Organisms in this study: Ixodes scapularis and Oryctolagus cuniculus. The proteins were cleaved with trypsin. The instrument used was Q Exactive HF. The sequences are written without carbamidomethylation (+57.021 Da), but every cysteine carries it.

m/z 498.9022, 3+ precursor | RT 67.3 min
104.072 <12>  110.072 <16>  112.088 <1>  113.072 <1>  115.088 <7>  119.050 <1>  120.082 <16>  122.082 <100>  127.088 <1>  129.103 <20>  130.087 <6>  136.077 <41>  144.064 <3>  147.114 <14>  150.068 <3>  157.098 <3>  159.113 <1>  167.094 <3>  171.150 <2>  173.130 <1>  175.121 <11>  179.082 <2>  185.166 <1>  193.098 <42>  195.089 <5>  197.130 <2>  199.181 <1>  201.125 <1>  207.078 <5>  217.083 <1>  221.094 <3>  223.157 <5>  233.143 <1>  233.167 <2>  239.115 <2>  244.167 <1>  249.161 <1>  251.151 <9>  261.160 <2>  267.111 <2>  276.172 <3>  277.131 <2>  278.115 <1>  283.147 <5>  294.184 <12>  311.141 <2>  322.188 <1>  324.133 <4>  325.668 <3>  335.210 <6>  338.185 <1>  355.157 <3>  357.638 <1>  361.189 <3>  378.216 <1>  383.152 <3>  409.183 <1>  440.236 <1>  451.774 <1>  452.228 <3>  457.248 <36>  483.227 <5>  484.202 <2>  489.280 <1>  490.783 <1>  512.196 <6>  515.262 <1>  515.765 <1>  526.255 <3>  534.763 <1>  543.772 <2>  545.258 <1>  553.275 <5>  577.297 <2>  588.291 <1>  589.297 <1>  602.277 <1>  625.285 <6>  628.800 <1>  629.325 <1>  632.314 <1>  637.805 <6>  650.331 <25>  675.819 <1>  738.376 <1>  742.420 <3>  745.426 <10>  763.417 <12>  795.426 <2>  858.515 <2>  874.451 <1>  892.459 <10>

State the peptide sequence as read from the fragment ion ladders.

The 3+ precursor at m/z 498.9022 corresponds to a neutral mass of 1493.685 Da.

y ions read from the C-terminal end; the starting point is water plus a proton (19.018):
y1 175.121: +156.103 = R
y2 338.185: +163.064 = Y
y3 452.228: +114.043 = N
y4 553.275: +101.047 = T
y5 650.331: +97.056 = P
y6 763.417: +113.086 = L/I
y7 892.459: +129.042 = E
Last y ion to MH+: 602.23 = a stretch that the mass alone does not identify

b-ion series, N-terminus onward, starting at 1.007 (a proton):
b2 221.094: +220.087 = a gap, perhaps G + Y
b3 278.115: +57.021 = G

Between the cleavages of b 278.115 and y 892.459, by the precursor mass: 325.13 = a stretch that the mass alone does not identify

These steps get as far as [220.087]G[325.13]ELPTNYR, leaving the gaps open. L stands for leucine or isoleucine, which have the same mass.

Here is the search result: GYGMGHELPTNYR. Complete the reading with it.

The gap of 220.087 is GY, calculated 220.085.
The gap of 325.13 is MGH, calculated 325.121.
Its calculated mass is 1493.672 Da, and the precursor gives 1493.685.

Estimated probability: 99%
Peak identities: 175.121 = y1 +R | 338.185 = y2 +Y | 452.228 = y3 +N | 553.275 = y4 +T | 650.331 = y5 +P | 325.668 = y5 2+ | 763.417 = y6 +L | 892.459 = y7 +E | 515.262 = y8 2+ +H | 543.772 = y9 2+ +G | 637.805 = y11 2+ +GM | 221.094 = b2 +GY | 278.115 = b3 +G | 632.314 = y5-H2O | 874.451 = y7-H2O | 534.763 = y9-H2O 2+ | 628.800 = y11-H2O 2+ | 357.638 = b7-H2O 2+ | 193.098 = a2 | 324.133 = int GHE | 383.152 = int GMGH | 110.072 = immonium H | 112.088 = immonium R-NH3 | 136.077 = immonium Y | 515.765 = y8 2+ 13C